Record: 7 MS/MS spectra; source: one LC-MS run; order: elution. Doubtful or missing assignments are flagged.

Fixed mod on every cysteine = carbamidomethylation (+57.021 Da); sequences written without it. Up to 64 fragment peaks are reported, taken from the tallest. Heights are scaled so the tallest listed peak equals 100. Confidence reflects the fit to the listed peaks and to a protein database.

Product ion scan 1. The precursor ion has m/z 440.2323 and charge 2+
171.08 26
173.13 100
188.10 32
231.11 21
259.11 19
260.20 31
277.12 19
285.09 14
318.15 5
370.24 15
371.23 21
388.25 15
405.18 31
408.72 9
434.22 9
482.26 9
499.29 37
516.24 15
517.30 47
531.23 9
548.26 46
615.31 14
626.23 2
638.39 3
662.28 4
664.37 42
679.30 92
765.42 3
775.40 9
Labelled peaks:
  260.20 y2
  388.25 y3
  517.30 y4
  664.37 y5
  370.24 y3-H2O
  371.23 y3-NH3
  499.29 y4-H2O
  188.10 a2
  405.18 internal FEQ
Top candidate: NTFEQLK
Confidence: 99%
Chemical formula: C39H62N10O13
Monoisotopic mass: 878.4498 Da
Matched intensity: 39%
Backbone bonds with an ion: 4 of 6

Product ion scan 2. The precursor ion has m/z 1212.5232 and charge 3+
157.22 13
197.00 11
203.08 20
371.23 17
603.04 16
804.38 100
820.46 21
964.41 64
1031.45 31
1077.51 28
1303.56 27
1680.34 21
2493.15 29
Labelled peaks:
  804.38 y7
  964.41 y8
  1077.51 y9
  203.08 b2
  1031.45 b9
  371.23 y3-H2O
Top candidate: AMAQEKDEQPEAGGCTHASEQM(+15.99)GVLCPTGCELK
Confidence: 60%

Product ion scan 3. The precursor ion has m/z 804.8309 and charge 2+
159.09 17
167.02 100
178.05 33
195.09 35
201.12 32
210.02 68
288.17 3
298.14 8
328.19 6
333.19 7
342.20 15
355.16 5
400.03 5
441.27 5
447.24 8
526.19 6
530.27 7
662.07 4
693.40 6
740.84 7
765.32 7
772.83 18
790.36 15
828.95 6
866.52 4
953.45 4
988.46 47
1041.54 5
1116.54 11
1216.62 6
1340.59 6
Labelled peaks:
  333.19 y2
  447.24 y3
  195.09 b2
  526.19 b5
  765.32 b8-CH4SO
  772.83 p-CH4SO++
  159.09 imm. W
Top candidate: HGTDDGM(+15.99)VWM(+15.99)NWK
Confidence: 90%
Chemical formula: C69H97N19O22S2
Monoisotopic mass: 1607.6497 Da
Matched intensity: 19%
Backbone bonds with an ion: 4 of 12

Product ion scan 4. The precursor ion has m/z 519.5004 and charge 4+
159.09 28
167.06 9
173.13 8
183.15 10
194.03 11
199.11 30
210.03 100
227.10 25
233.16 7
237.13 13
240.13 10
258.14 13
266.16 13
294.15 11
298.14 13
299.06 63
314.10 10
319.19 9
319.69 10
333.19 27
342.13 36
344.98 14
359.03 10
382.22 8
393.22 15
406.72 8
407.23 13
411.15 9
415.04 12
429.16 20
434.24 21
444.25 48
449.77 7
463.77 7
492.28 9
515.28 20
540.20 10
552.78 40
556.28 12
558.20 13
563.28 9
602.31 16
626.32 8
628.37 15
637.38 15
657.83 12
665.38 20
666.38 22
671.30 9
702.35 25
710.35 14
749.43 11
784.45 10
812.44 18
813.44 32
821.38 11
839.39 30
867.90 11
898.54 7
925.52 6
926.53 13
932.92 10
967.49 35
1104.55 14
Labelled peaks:
  333.19 y2
  434.24 y3
  563.28 y4
  710.35 y5
  839.39 y6
  967.49 y7
  1104.55 y8
  552.78 y8++
  602.31 y9++
  702.35 y11++
  657.83 y10-H2O++
  159.09 imm. W
Top candidate: LQDGEEAEVHKEFETWK
Confidence: 99%
Chemical formula: C92H135N23O32
Monoisotopic mass: 2073.9643 Da
Matched intensity: 24%
Backbone bonds with an ion: 9 of 16

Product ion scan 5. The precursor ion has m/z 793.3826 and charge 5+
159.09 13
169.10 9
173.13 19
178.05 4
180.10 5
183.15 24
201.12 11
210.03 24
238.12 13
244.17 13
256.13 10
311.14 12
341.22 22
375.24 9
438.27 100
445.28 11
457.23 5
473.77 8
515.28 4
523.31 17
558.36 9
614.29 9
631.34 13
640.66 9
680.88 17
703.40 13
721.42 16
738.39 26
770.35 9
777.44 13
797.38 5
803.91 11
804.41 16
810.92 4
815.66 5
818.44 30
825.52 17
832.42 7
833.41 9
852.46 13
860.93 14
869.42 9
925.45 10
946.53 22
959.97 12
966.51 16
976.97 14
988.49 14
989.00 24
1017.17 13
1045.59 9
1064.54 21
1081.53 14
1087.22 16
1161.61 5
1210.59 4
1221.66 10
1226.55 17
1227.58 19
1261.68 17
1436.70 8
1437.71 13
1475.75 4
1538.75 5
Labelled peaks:
  375.24 y3
  703.40 y6
  818.44 y7
  946.53 y8
  473.77 y8++
  1045.59 y9
  523.31 y9++
  1261.68 y11
  631.34 y11++
  680.88 y12++
  1475.75 y13
  738.39 y13++
  803.91 y14++
  860.93 y15++
  959.97 y17++
  988.49 y18++
  1210.59 y22++
  238.12 internal SPA-H2O
  256.13 internal SPA
  804.41 y14++ M+1
  989.00 y18++ M+1
Top candidate: GDSPASSTPIYVSH(+15.99)KTDVEGPTNMDVTDVKDNTITVR
Confidence: 45%
Runners-up: GDSP(+15.99)ASSTPIYVSHKTDVEGPTNMDVTDVKDNTITVR (20%); GDSPASSTP(+15.99)IYVSHKTDVEGPTNMDVTDVKDNTITVR (20%)
The fragments leave the site open.

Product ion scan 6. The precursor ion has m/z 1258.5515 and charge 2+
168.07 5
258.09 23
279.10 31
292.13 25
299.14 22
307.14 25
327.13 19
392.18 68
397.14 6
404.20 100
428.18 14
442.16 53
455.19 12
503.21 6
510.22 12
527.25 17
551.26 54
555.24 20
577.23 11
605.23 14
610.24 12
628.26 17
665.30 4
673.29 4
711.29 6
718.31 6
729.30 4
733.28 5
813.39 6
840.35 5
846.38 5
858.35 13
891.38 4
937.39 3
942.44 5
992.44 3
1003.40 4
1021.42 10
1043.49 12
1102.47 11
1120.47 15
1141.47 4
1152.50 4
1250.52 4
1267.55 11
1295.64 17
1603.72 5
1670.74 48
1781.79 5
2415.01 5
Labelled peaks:
  307.14 y2
  404.20 y3
  551.26 y4
  813.39 y6
  942.44 y7
  1043.49 y8
  1670.74 y14
  1120.47 y18++
  392.18 b3
  555.24 b4
  718.31 b5
  846.38 b6
  891.38 y15-NH3++
  527.25 a4
  258.09 internal PC
  279.10 internal YD
  292.13 internal YQ
  299.14 internal YY-CO
  327.13 internal YY
  428.18 internal QPSD
  442.16 internal YDY
  455.19 internal YYQ
  605.23 internal YDYY
  628.26 internal PSDQAE
Top candidate: IYDYYQPSDQAETEYVFPCK
Confidence: 99%
Chemical formula: C115H158N24O38S
Monoisotopic mass: 2515.0890 Da
Matched intensity: 78%
Backbone bonds with an ion: 11 of 19

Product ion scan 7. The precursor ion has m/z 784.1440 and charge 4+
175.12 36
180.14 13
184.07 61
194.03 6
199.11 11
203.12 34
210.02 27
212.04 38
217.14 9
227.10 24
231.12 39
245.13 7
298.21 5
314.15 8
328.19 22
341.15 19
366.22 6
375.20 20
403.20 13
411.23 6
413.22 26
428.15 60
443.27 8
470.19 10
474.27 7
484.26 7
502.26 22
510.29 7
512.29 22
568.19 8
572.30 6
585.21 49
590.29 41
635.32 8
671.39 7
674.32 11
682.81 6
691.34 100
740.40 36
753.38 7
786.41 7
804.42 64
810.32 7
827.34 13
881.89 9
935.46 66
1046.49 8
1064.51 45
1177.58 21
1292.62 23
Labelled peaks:
  175.12 y1
  590.29 y5
  691.34 y6
  804.42 y7
  935.46 y8
  1064.51 y9
  1177.58 y10
  1292.62 y11
  231.12 b2
  443.27 b4
  671.39 b6
  674.32 y6-NH3
  786.41 y7-H2O
  1046.49 y9-H2O
  740.40 b7-H2O
  203.12 a2
  199.11 internal PT
  227.10 internal PE
  328.19 internal VLD
  341.15 internal PEN
  403.20 internal PTGF
  470.19 internal PENE
  502.26 internal PTGFV
  585.21 internal PENED
Top candidate: MVVLDISLPTGFVPENEDLEMLTNSVDR
Confidence: 90%
Chemical formula: C136H221N33O47S2
Monoisotopic mass: 3132.5359 Da
Matched intensity: 64%
Backbone bonds with an ion: 11 of 27

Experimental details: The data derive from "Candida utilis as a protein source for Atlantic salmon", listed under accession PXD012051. The sample under study is from Salmo salar. Conditions of this sample: material: blood plasma. Proteolytic enzyme: trypsin. Data acquired on Q Exactive.